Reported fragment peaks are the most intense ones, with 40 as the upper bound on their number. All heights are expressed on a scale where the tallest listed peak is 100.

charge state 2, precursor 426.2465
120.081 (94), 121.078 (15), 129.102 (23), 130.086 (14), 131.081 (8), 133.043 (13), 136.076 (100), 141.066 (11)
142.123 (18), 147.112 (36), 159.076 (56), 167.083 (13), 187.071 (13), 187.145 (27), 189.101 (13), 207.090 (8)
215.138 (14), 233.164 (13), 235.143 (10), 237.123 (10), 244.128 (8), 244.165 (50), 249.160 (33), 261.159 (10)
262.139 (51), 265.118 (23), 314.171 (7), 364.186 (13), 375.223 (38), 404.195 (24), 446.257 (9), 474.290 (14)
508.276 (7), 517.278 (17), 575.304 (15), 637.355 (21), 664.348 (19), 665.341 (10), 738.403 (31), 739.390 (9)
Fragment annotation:
136.076: immonium Y
262.139: y2+
375.223: y3+
147.112: y1+
738.403: y6+
187.145: a2+
129.102: y1-H2O+
637.355: y5+
474.290: y4+
130.086: y1-NH3+
215.138: b2+
364.186: internal TYV
244.128: y2-H2O+
Call: ITYVIDK [99%]
Modifications: none | Formula: C40H66N8O12 | Theoretical neutral mass: 850.4800 Da | Mass error: -1.8 ppm | Cleavages seen: 6 of 6 | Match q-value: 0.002 | From protein: thioredoxin-dependent peroxiredoxin (PHYPA_002718, A0A2K1L1M3) | Taxon: Physcomitrium patens | Order not fixed by the main ion series: none

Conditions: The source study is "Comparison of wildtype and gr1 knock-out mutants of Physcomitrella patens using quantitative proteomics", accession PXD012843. The analysed material came from Physcomitrium patens. The study asks how loss of the plastid/mitochondrial glutathione reductase GR1 affects the moss proteome and redox balance. Wild-type background (redox sensor line) and gr1 knockout protonema were metabolically labelled with 15N and mixed, under low light or after 1 h of high light, with one label swap per light condition. Sample details: material: protonema; treatment: high light; time: 1 h; mixed genotypes: wild type background (plastid roGFP2 sensor line) and gr1 knockout. Digest: trypsin. MS instrument: Q Exactive | fragmentation: HCD.